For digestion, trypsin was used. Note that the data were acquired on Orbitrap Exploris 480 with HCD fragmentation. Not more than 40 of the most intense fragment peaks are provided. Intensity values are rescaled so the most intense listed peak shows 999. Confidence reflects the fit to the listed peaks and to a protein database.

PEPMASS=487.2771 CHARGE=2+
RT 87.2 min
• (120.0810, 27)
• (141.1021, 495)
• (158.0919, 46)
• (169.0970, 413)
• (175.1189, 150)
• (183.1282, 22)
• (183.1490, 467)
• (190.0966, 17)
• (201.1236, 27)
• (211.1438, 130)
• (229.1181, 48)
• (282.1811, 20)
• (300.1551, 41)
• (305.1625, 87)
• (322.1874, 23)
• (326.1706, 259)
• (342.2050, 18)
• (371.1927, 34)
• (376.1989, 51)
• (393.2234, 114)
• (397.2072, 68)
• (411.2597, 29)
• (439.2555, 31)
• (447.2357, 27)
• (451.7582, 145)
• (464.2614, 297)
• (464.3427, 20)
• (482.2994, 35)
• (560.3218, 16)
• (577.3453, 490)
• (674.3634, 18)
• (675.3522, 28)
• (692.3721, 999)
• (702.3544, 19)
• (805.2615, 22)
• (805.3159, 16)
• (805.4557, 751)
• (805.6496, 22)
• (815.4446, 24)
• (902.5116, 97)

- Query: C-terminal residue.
  Arginine (R).

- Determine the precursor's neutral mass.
  972.540 Da = 2 × (m/z − 1.00728).

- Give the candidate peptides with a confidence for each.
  {"APLDLAAFR": "high"}

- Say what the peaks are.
  120.0810  F immonium
141.1021  a2
158.0919  y1-NH3
169.0970  b2
175.1189  y1
183.1490  int. PL-CO
201.1236  int. LD-CO
211.1438  int. PL
229.1181  int. LD
282.1811  b3
300.1551  int. DLA
305.1625  y2-NH3
322.1874  y2
326.1706  int. PLD
342.2050  int. LDL
371.1927  int. DLAA
376.1989  y3-NH3
393.2234  y3
397.2072  b4
439.2555  int. PLDL
447.2357  y4-NH3
451.7582  y8 2+
464.2614  y4
560.3218  y5-NH3
577.3453  y5
674.3634  y6-H2O
675.3522  y6-NH3
692.3721  y6
805.4557  y7
902.5116  y8